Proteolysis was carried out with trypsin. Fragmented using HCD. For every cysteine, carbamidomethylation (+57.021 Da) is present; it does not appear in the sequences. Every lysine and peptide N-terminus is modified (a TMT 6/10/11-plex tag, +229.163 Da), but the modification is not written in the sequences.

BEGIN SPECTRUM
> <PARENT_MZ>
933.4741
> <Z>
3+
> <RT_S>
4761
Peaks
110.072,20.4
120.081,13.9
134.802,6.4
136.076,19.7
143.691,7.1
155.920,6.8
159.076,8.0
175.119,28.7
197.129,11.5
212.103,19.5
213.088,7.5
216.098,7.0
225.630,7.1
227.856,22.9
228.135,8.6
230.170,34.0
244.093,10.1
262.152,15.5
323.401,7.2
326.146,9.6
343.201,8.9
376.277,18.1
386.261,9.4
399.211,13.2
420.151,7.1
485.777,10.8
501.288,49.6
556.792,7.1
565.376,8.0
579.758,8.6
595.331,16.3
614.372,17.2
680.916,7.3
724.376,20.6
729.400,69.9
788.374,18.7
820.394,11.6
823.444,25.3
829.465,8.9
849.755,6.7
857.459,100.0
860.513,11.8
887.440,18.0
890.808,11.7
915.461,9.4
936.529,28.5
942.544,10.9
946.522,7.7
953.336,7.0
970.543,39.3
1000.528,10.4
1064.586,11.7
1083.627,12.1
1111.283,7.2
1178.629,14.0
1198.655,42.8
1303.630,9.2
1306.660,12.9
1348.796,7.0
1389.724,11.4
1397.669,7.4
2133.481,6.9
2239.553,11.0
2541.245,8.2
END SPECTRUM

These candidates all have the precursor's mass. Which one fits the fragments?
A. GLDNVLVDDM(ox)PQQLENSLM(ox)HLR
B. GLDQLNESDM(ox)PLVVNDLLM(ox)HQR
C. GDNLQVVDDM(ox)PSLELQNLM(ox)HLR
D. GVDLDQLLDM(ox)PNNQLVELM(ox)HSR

Pick D, GVDLDQLLDM(ox)PNNQLVELM(ox)HSR. Totals of matched b and y ions: 2 for A, 1 for B, 2 for C and 14 for D.

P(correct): 99%
Peak annotations: b6 (857.459) | b5 (729.400) | b3 (501.288) | b9 (1198.655) | b7 (970.543) | whole tag (230.170) | y1 (175.119) | y8-CH4SO (936.529) | y7-CH4SO (823.444) | y6-CH4SO (724.376) | immonium H (110.072) | internal PN (212.103) | y6 (788.374) | y7 (887.440) | b4 (614.372) | y5-CH4SO (595.331) | y2 (262.152) | y10-CH4SO (1178.629) | y3 (399.211) | b8 (1083.627) | y9-CH4SO (1064.586) | y12-CH4SO (1389.724) | a7 (942.544) | y8 (1000.528) | internal DQ (244.093) | internal PNN (326.146) | b2 (386.261) | a6 (829.465) | internal DQ-CO (216.098)